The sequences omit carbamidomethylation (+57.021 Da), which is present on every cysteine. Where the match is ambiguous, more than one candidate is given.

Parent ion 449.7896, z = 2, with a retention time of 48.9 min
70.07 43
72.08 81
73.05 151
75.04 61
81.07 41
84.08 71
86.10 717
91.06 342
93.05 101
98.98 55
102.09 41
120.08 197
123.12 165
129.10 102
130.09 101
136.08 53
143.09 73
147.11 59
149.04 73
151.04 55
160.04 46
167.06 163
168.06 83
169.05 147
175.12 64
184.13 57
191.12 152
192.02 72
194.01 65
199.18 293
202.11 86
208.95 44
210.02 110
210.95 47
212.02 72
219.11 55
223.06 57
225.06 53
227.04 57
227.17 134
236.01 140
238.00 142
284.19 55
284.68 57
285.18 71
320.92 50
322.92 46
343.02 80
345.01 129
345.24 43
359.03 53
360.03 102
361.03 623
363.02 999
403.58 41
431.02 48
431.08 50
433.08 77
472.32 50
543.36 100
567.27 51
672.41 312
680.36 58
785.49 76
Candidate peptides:
1) ILEAVVVR - 0.98
PTMs: none; Elemental formula: C41H75N11O11; Monoisotopic mass: 897.5648 Da; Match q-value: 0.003; Source protein: Importin subunit beta-5 (KAP114, P53067); Taxon: Saccharomyces cerevisiae; Observed mass: 897.565 Da
What each peak is:
| m/z | ion |
|---|---|
| 175.12 | y_1 +R |
| 472.32 | y_4 +VVV |
| 543.36 | y_5 +A |
| 672.41 | y_6 +E |
| 785.49 | y_7 +L |
| 227.17 | b_2 +IL |
| 199.18 | a_2 |
| 72.08 | V immonium |
| 86.10 | L/I immonium |

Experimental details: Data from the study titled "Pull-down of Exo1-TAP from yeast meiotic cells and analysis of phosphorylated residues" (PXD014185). The sample material stems from Saccharomyces cerevisiae. Experimental condition: strain: VBD2070; material: meiotic cells; genotype: ndt80 deletion, Exo1-TAP, inducible CDC5; treatment: CDC5 induction; time: 8 h 15 min in meiosis (1 h 15 min after CDC5 induction); medium: sporulation medium; extract: Exo1-TAP pull-down, excised gel band. For digestion, trypsin was used. Instrument: Q Exactive HF-X (fragmentation by HCD).